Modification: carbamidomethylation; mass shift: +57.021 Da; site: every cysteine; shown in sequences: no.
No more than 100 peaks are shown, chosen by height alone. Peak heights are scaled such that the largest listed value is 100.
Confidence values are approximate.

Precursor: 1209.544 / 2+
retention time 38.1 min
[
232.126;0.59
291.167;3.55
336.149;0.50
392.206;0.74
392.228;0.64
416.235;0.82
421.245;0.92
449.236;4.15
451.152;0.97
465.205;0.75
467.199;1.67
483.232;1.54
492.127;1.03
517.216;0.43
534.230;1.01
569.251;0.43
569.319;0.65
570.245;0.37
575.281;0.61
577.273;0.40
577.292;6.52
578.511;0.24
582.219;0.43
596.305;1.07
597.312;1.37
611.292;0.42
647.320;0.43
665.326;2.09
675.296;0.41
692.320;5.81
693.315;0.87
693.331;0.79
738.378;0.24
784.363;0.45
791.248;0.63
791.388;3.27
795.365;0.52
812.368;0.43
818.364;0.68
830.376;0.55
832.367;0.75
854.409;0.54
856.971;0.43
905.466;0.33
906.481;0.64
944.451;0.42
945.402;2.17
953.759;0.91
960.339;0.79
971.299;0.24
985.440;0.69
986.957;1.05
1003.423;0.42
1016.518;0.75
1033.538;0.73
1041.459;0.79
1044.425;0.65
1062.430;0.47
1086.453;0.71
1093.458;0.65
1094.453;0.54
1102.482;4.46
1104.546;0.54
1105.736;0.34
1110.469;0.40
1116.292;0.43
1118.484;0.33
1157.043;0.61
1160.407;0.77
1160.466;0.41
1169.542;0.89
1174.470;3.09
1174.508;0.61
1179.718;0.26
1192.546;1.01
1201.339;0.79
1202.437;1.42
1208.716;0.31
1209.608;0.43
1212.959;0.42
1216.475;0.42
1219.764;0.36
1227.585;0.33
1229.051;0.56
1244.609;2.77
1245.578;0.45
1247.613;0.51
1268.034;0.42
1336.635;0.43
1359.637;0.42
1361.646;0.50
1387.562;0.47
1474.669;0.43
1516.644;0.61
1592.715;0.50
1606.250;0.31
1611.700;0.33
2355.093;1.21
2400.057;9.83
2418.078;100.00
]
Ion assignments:
291.167  y3+ +GSK
577.292  y6+ +QGT
692.320  y7+ +D
791.388  y8+ +V
1244.609  y12+
1359.637  y13+ +D
1102.482  y21++
449.236  b4+
596.305  b5+ +F
830.376  b7+ +SM(+15.99)
945.402  b8+ +D
1174.470  b11+ +GGD
675.296  y7-NH3+
1227.585  y12-NH3+
1093.458  y21-H2O++
665.326  b6-H2O+
812.368  b7-H2O+
1110.469  b11-CH4SO+
421.245  a4+
2418.078  p+
Peptide call: ITSFFSM(+15.99)DGGDPDQIVDQGTGSK [90%]
Modifications: oxidation on M7
Calculated monoisotopic mass: 2417.0693 Da
Intensity explained: 71%
Bonds covered: 11 of 22
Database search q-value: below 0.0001
Protein: Aminoacyl-histidine dipeptidase (CCNA_03127, A0A0H3CE08)
Residues: 204-226
Organism: Caulobacter vibrioides
Residues whose order the peaks leave open: I1-T2, S3-F4, S6-M7, P12-I15, Q18-T20, G21-K23

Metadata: Species of origin: Caulobacter vibrioides NA1000. Sample conditions: strain: NA1000; material: whole cells. Proteins were proteolysed with trypsin. The instrument used was timsTOF Pro.